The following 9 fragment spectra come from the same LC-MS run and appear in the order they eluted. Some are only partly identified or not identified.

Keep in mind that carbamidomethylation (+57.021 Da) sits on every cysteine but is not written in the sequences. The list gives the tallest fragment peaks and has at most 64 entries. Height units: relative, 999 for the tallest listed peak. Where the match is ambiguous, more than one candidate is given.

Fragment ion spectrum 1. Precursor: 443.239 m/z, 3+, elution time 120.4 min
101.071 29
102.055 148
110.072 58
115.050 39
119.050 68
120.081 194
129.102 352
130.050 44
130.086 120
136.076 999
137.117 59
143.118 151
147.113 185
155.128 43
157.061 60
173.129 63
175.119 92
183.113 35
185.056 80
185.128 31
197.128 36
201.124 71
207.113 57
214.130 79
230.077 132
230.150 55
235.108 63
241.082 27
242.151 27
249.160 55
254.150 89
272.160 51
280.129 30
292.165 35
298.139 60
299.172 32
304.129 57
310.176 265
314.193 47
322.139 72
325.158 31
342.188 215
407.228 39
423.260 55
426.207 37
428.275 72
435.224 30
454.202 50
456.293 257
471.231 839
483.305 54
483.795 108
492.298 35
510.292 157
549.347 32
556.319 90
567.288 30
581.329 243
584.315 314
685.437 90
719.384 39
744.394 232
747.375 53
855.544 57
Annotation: 147.113 is y1 +K | 310.176 is y2 +Y | 423.260 is y3 +L | 510.292 is y4 +S | 581.329 is y5 +A | 744.394 is y6 +Y | 214.130 is b2 +RG | 342.188 is b3 +Q | 471.231 is b4 +E | 584.315 is b5 +L | 747.375 is b6 +Y | 129.102 is y1-H2O | 130.086 is y1-NH3 | 292.165 is y2-H2O | 325.158 is b3-NH3 | 454.202 is b4-NH3 | 567.288 is b5-NH3 | 314.193 is a3 | 556.319 is a5 | 719.384 is a6 | 173.129 is int. SL-CO | 183.113 is int. SL-H2O | 201.124 is int. SL | 207.113 is int. YA-CO | 235.108 is int. YA | 254.150 is int. ASL-H2O | 272.160 is int. ASL | 304.129 is int. YAS-H2O | 322.139 is int. YAS | 435.224 is int. LYAS | 101.071 is imm. Q | 102.055 is imm. E | 136.076 is imm. Y
Top candidate: RGQELYASLYK [99%]
PTMs: none; Matched intensity: 71%; Taxon: Homo sapiens

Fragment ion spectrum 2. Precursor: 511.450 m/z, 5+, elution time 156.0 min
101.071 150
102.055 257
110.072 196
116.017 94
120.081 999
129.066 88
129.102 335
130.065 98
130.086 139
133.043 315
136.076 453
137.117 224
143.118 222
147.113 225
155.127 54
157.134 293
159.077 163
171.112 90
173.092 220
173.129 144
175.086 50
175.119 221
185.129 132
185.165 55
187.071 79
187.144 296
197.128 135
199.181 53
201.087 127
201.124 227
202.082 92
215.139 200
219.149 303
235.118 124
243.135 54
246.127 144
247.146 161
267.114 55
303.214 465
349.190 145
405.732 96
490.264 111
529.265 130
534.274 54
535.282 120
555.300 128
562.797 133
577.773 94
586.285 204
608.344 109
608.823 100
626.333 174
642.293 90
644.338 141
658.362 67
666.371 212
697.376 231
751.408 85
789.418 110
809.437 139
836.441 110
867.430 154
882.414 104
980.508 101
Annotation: 175.119 is y1 +R | 303.214 is y2 +K | 555.300 is y4 +HD | 626.333 is y5 +A | 697.376 is y6 +A | 349.190 is y6^2+ | 405.732 is y7^2+ +I | 529.265 is y9^2+ +SC | 586.285 is y10^2+ +N | 247.146 is b2 +VF | 867.430 is b7 | 980.508 is b8 +L | 577.773 is y10-NH3^2+ | 642.293 is y11-NH3^2+ | 219.149 is a2 | 102.055 is imm. E | 110.072 is imm. H | 120.081 is imm. F | 133.043 is imm. C(cam) | 136.076 is imm. Y
Top candidate: VFVYRN(deam)SLCIENSCIAAHDKR [90%]
PTMs: deamidation on N6; Matched intensity: 45%; Taxon: Homo sapiens

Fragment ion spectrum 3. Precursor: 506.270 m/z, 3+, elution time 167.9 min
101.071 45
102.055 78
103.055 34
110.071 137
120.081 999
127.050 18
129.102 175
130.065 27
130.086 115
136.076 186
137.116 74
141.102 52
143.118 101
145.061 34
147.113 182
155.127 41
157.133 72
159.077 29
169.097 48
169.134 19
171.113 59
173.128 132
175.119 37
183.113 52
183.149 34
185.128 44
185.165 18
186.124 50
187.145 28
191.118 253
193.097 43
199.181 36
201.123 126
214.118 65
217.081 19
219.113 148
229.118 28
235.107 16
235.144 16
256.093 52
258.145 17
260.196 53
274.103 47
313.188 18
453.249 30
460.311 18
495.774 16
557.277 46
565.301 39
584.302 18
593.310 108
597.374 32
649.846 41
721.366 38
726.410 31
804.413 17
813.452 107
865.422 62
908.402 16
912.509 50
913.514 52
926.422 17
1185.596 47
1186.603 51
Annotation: 147.113 is y1 +K | 260.196 is y2 +I | 187.145 is y3^2+ +I | 460.311 is y4 +S | 597.374 is y5 +H | 726.410 is y6 +E | 813.452 is y7 +S | 912.509 is y8 +V | 1185.596 is y11 +GSQ(deam) | 593.310 is y11^2+ | 649.846 is y12^2+ +I | 219.113 is b2 +FA | 129.102 is y1-H2O | 130.086 is y1-NH3 | 584.302 is y11-H2O^2+ | 191.118 is a2 | 127.050 is int. GS-H2O | 143.118 is int. IG-CO | 145.061 is int. GS | 157.133 is int. AI-CO | 171.113 is int. IG | 173.128 is int. SI-CO | 183.113 is int. SI-H2O | 185.128 is int. AI | 201.123 is int. SI | 217.081 is int. SQ(deam) | 229.118 is int. Q(deam)V | 256.093 is int. GSQ(deam)-H2O | 258.145 is int. IGS | 274.103 is int. GSQ(deam) | 102.055 is imm. E | 110.071 is imm. H | 120.081 is imm. F | 913.514 is y8 M+1 | 1186.603 is y11 M+1
Top candidate: FAIGSQ(deam)VSEHSIIK [99%]
PTMs: deamidation on Q6; Matched intensity: 75%; Taxon: Homo sapiens

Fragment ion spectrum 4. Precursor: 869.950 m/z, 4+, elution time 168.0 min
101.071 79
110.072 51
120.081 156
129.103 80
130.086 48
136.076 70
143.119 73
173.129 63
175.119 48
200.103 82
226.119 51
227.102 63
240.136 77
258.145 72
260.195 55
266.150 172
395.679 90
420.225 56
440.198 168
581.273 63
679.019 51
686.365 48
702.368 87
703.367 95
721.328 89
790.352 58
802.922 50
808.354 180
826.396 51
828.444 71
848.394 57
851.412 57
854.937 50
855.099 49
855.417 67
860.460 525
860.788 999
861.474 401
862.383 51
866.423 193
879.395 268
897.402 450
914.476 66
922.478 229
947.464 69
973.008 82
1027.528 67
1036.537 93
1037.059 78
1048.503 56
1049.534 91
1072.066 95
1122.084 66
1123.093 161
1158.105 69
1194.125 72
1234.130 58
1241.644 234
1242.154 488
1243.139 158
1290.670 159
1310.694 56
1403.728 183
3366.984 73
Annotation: 260.195 is y2 +LK | 1049.534 is y8 | 1403.728 is y11 +PEK | 702.368 is y11^2+ | 922.478 is y15^2+ | 1036.537 is y17^2+ +Q(deam)V | 1072.066 is y18^2+ +A | 1158.105 is y20^2+ +AT | 1242.154 is y22^2+ +PA | 828.444 is y22^3+ | 1290.670 is y23^2+ +P | 860.788 is y23^3+ | 581.273 is b8 | 897.402 is b12 | 129.103 is y1-H2O | 130.086 is y1-NH3 | 1027.528 is y17-H2O^2+ | 721.328 is b10-H2O | 808.354 is b11-H2O | 879.395 is b12-H2O | 200.103 is int. QA | 226.119 is int. QP | 227.102 is int. PE | 240.136 is int. PAA | 258.145 is int. EK | 266.150 is int. APP | 790.352 is int. PQHYTY | 101.071 is imm. Q | 110.072 is imm. H | 136.076 is imm. Y
Top candidate: GPGPGGSAASSAPPAATAQ(deam)VLQAQPEKPQHYTYLK [50%]; alternatively GPGPGGSAASSAPPAATAQVLQ(deam)AQPEKPQHYTYLK [20%]; alternatively GPGPGGSAASSAPPAATAQVLQAQ(deam)PEKPQHYTYLK [15%]
The doubt is over which residue is modified.
Taxon: Homo sapiens

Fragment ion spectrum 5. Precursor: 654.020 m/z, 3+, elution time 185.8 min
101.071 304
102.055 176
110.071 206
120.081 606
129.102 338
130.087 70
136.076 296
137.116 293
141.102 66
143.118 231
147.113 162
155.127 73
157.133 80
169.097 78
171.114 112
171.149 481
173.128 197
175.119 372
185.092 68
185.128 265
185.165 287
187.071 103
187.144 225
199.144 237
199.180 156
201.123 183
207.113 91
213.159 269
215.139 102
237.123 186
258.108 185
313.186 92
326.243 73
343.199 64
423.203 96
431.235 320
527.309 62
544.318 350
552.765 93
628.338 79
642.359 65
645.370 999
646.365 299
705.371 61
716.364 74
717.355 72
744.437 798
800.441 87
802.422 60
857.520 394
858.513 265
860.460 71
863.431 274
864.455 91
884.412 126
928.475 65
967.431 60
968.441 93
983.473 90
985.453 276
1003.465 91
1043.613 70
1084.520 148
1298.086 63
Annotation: 175.119 is y1 +R | 431.235 is y3 +QQ | 544.318 is y4 +I | 645.370 is y5 +T | 744.437 is y6 +V | 857.520 is y7 +L | 1043.613 is y9 +SV | 199.144 is b2 +VV | 343.199 is b4 +GS | 716.364 is b8 | 1003.465 is b11 +EAS | 628.338 is y5-NH3 | 985.453 is b11-H2O | 1084.520 is b12-H2O | 171.149 is a2 | 101.071 is imm. Q | 102.055 is imm. E
Top candidate: VVGSSGTQEASVLVTIQQR via the M+1 peak [90%]
PTMs: none; Matched intensity: 42%; Taxon: Homo sapiens

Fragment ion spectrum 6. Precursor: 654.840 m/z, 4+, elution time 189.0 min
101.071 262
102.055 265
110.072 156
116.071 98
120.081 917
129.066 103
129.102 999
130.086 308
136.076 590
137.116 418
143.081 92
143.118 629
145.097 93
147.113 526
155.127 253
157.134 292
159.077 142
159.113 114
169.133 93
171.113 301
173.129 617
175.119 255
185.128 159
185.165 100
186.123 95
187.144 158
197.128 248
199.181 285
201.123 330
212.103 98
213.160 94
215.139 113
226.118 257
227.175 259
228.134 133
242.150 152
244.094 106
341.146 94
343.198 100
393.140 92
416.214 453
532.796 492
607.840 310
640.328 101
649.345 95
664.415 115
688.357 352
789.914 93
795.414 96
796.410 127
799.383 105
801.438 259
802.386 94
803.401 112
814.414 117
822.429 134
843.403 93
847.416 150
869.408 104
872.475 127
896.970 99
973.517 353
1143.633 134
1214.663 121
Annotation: 147.113 is y1 +K | 416.214 is y4 +PGD | 688.357 is y7 +SGK | 801.438 is y8 +I | 872.475 is y9 +A | 973.517 is y10 +T | 1143.633 is y12 +GI | 1214.663 is y13 +A | 607.840 is y13^2+ | 822.429 is y18^2+ | 228.134 is b4^2+ | 814.414 is b7 +DMI | 129.102 is y1-H2O | 130.086 is y1-NH3 | 796.410 is b7-H2O | 242.150 is int. AGI | 244.094 is int. GGE | 341.146 is int. PQD | 343.198 is int. AGIT | 101.071 is imm. Q | 102.055 is imm. E
Top candidate: TKPQDMISAGGESVAGITAISGKPGDK via the M+1 peak [90%]
PTMs: none; Matched intensity: 37%; Taxon: Homo sapiens

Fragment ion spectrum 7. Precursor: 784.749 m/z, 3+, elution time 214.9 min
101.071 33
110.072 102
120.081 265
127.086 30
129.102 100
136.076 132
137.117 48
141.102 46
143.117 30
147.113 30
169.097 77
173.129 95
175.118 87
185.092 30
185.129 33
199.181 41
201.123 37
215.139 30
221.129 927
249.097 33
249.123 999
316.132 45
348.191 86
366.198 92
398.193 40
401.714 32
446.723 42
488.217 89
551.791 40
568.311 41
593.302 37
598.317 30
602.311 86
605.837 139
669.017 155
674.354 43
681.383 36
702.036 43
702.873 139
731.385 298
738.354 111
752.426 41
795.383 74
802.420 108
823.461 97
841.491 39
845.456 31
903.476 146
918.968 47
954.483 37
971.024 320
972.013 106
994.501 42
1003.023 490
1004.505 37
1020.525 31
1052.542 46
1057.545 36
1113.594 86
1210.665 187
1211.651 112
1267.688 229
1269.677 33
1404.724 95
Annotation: 175.118 is y1 +R | 731.385 is y6 | 366.198 is y6^2+ | 802.420 is y7 +A | 401.714 is y7^2+ | 903.476 is y8 +T | 1113.594 is y10 +PI | 1210.665 is y11 +P | 605.837 is y11^2+ | 1267.688 is y12 +G | 1404.724 is y13 +H | 702.873 is y13^2+ | 845.456 is y16^2+ +TAI | 918.968 is y17^2+ +M(ox) | 954.483 is y18^2+ +A | 1003.023 is y19^2+ +P | 669.017 is y19^3+ | 1052.542 is y20^2+ +V | 702.036 is y20^3+ | 249.123 is b2 +TF | 348.191 is b3 +V | 971.024 is y19-CH4SO^2+ | 994.501 is y19-NH3^2+ | 221.129 is a2 | 141.102 is int. PA-CO | 169.097 is int. PA | 185.129 is int. AI | 215.139 is int. IT | 316.132 is int. PAM(ox) | 488.217 is int. PAM(ox)TA | 110.072 is imm. H | 120.081 is imm. F
Top candidate: TFVPAM(ox)TAIHGPPITAPVVCTR [99%]
PTMs: oxidation on M6; Matched intensity: 76%; Taxon: Homo sapiens

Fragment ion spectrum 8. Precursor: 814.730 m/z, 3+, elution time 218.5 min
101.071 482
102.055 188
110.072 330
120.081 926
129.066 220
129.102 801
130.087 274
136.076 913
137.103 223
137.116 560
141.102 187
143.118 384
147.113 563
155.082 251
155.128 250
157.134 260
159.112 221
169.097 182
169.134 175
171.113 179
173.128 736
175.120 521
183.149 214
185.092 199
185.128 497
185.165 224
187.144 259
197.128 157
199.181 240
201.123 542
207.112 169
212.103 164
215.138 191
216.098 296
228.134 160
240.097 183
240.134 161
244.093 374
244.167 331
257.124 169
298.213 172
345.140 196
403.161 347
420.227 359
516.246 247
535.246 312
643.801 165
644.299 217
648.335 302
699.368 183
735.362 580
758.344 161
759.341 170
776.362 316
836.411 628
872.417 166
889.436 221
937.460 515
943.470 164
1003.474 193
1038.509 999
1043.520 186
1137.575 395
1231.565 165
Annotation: 175.120 is y1 +R | 420.227 is y4 +SAS | 535.246 is y5 +D | 648.335 is y6 +L | 735.362 is y7 +S | 836.411 is y8 +T | 937.460 is y9 +T | 1038.509 is y10 +T | 1137.575 is y11 +V | 257.124 is b2 +QQ | 776.362 is b6 | 889.436 is b7 +L | 240.097 is b2-NH3 | 403.161 is b3-NH3 | 516.246 is b4-NH3 | 644.299 is b5-NH3 | 758.344 is b6-H2O | 759.341 is b6-NH3 | 872.417 is b7-NH3 | 1043.520 is b9-H2O | 101.071 is a1 | 157.134 is int. LA-CO | 173.128 is int. VT-CO | 185.128 is int. LA | 201.123 is int. VT | 216.098 is int. TN | 244.093 is int. QD | 345.140 is int. TNE | 102.055 is imm. E | 136.076 is imm. Y
Top candidate: QQYLQDLATNEVTTTSLDSASR via the M+1 peak [65%]; alternatively QQYLQDLATN(deam)EVTTTSLDSASR [25%]
Deamidation and a 13C precursor both add about 1 Da.
Taxon: Homo sapiens

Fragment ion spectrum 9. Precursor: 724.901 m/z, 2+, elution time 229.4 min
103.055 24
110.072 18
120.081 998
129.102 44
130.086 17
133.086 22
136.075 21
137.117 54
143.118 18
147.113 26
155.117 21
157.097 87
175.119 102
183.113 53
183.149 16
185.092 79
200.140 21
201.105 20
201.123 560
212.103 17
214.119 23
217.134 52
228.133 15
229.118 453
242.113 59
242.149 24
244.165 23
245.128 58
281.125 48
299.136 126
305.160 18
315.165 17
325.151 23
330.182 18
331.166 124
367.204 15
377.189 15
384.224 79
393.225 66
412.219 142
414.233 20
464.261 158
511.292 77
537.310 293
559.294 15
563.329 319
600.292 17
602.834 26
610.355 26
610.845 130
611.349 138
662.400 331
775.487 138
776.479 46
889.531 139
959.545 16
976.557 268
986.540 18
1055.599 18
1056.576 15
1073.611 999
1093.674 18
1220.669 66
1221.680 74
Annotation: 175.119 is y1 +R | 393.225 is y3 +AF | 464.261 is y4 +A | 563.329 is y5 +V | 662.400 is y6 +V | 775.487 is y7 +L | 889.531 is y8 +N | 976.557 is y9 +S | 1073.611 is y10 +P | 537.310 is y10^2+ | 1220.669 is y11 +F | 610.845 is y11^2+ | 229.118 is b2 +N(deam)L | 1056.576 is b10 | 305.160 is y2-NH3 | 1055.599 is y10-H2O | 201.123 is a2 | 157.097 is int. PS-CO | 185.092 is int. PS | 200.140 is int. NL-CO | 217.134 is int. FP-CO | 228.133 is int. NL | 242.149 is int. VAA | 245.128 is int. FP | 281.125 is int. PSN-H2O | 299.136 is int. PSN | 315.165 is int. SNL | 412.219 is int. PSNL | 414.233 is int. SNLV | 511.292 is int. PSNLV | 610.355 is int. PSNLVV | 120.081 is imm. F | 611.349 is y11^2+ M+1 | 1221.680 is y11 M+1
Top candidate: N(deam)LFPSNLVVAAFR [99%]
PTMs: deamidation on N1; Matched intensity: 87%; Taxon: Homo sapiens

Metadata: Biological source: Homo sapiens. Experimental condition: material: formalin-fixed paraffin-embedded tumor tissue; clinical group: diffuse large B-cell lymphoma; mixed: patient tumor and super-SILAC cell line standard; extract: tryptic peptides, strong anion exchange fractionation. Protein digestion was performed with trypsin. Fragmented using HCD.